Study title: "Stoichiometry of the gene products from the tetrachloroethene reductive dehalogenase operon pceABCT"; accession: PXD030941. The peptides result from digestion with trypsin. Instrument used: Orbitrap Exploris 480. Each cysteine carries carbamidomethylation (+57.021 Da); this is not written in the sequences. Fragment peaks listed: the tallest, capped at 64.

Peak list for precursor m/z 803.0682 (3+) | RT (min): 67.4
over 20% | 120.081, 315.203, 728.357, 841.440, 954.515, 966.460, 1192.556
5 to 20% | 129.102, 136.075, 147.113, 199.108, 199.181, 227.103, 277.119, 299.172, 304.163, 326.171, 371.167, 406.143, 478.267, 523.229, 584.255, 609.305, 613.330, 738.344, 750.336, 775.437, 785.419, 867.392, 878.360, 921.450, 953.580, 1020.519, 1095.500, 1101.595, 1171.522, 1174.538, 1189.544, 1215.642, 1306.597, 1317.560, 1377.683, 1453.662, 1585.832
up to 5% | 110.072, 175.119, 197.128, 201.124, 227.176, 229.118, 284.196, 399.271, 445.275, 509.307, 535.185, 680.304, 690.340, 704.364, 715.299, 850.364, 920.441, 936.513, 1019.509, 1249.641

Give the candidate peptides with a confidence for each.
KAEGAGVDLIFNPEVEEMYPAK
Assignment confidence: confident, 99%
Lower-ranked matches: none close

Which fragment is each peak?
1192.556 y10, 841.440 b9, 120.081 Imm-F, 954.515 b10, 728.357 b8, 315.203 y3, 966.460 y8, 867.392 y7, 1215.642 b12, 227.103 internal-PE, 478.267 y4, 129.102 y1-H2O, 1095.500 y9, 1101.595 b11, 1306.597 y11, 136.075 Imm-Y, 1174.538 y10-H2O, 738.344 y6, 147.113 y1, 609.305 y5, 326.171 internal-PEV, 584.255 internal-PEVEE, 1453.662 y12, 199.108 internal-PE-CO, 199.181 internal-LI-CO, 613.330 b7, 850.364 y7-NH3, 227.176 internal-LI, 201.124 y2-NH3, 715.299 internal-PEVEEM, 229.118 internal-DL, 936.513 b10-H2O

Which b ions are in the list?
b7, b8, b9, b10, b11 and b12.

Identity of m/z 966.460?
At m/z 966.460 the ion is y8, which denotes the last 8 residues (VEEMYPAK), charge 1+.

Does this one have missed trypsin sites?
1, located after K1.